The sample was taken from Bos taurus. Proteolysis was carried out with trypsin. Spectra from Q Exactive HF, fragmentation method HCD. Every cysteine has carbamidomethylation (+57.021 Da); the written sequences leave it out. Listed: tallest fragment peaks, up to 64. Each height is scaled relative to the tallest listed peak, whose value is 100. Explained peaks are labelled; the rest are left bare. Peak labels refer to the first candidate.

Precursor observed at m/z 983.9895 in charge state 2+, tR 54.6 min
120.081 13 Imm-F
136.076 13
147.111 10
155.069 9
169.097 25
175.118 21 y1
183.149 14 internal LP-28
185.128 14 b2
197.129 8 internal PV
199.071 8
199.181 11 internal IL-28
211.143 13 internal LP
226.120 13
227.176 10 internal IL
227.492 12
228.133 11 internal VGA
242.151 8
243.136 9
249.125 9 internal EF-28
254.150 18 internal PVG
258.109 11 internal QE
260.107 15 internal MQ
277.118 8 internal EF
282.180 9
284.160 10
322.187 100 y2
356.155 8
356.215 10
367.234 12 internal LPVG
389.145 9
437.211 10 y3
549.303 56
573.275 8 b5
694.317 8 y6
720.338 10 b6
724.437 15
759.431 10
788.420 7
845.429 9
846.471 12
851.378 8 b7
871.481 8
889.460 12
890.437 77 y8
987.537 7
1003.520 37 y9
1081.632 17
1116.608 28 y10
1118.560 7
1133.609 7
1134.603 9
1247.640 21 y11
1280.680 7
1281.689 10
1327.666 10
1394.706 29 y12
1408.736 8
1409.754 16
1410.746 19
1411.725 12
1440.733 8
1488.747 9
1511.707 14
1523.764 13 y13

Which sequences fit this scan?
{"LAMQEFMILPVGAEN(deam)FR": "99%"}